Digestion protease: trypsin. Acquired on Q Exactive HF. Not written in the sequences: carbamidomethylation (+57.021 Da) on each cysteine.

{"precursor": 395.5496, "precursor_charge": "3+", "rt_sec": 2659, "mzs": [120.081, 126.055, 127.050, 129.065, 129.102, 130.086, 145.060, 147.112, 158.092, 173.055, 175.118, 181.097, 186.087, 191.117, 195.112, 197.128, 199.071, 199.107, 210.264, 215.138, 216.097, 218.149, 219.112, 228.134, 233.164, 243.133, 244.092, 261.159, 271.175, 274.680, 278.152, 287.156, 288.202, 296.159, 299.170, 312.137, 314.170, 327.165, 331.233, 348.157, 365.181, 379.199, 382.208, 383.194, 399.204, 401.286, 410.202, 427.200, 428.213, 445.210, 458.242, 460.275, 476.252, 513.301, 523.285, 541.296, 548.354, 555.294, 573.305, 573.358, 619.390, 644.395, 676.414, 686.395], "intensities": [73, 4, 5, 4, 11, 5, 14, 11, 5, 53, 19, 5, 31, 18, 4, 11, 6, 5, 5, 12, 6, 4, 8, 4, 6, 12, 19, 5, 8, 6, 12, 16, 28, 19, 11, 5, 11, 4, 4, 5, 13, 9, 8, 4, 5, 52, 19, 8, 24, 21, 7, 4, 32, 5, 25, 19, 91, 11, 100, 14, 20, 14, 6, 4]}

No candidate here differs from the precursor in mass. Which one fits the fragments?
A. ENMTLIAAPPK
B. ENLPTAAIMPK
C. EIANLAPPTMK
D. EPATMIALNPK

Answer: C (EIANLAPPTMK).

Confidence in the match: 99%
Ion assignments: 129.102 y1-H2O, 130.086 y1-NH3, 147.112 y1, 181.097 y3-H2O++, 215.138 a2, 243.133 b2, 278.152 y2, 287.156 y5++, 296.159 b3-H2O, 299.170 int(IAN), 314.170 b3, 379.199 y3, 410.202 b4-H2O, 427.200 int(PPTM), 428.213 b4, 458.242 y4-H2O, 476.252 y4, 513.301 a5, 523.285 b5-H2O, 541.296 b5, 555.294 y5-H2O, 573.305 y5